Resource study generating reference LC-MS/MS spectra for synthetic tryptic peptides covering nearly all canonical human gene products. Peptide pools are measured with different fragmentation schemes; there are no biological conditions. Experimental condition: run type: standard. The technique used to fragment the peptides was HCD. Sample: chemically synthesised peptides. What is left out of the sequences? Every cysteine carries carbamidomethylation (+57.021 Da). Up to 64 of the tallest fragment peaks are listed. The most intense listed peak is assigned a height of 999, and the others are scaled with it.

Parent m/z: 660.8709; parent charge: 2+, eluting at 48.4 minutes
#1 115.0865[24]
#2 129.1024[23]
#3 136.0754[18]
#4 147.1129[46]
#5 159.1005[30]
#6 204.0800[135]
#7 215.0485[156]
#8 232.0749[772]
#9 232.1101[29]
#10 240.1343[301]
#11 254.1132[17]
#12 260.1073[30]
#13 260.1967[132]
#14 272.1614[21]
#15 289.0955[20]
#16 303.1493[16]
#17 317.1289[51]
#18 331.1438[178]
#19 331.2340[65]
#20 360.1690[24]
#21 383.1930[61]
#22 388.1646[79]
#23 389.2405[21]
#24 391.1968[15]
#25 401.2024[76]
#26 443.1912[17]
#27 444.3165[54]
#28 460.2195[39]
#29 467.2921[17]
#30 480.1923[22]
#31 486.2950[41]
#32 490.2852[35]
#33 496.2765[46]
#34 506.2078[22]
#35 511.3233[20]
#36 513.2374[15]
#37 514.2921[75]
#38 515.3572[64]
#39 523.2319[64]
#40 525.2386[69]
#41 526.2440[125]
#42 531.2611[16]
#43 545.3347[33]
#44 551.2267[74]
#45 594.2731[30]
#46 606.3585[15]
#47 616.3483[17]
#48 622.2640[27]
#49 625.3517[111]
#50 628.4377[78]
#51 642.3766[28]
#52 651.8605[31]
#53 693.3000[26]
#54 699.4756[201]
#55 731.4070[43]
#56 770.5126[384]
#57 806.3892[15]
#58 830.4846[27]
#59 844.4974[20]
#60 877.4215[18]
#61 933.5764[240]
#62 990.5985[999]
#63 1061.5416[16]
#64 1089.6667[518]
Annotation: 147.11 y1+, 260.20 y2+, 331.23 y3+, 444.32 y4+, 515.36 y5+, 628.44 y6+, 699.48 y7+, 770.51 y8+, 933.58 y9+, 467.29 y9++, 990.60 y10+, 1089.67 y11+, 545.33 y11++, 625.35 y12++, 232.07 b2+, 331.14 b3+, 388.16 b4+, 551.23 b5+, 622.26 b6+, 693.30 b7+, 806.39 b8+, 877.42 b9+, 1061.54 b11+, 129.10 y1-H2O+, 204.08 a2+, 303.15 a3+, 360.17 a4+, 523.23 a5+, 594.27 a6+, 651.86 prec-H2O++, 232.11 int(CV-CO), 260.11 int(CV), 317.13 int(CVG), 391.20 int(VGYA), 480.19 int(CVGY), 136.08 imm Y
Match: ACVGYAALALALK, probability 99%
Mods: only the fixed ones; Calculated monoisotopic mass: 1319.7271 Da; Share of listed intensity explained: 77%; Cleavages seen: 12 of 12; Precursor neutral mass: 1319.727 Da; Residues the ladder does not order: none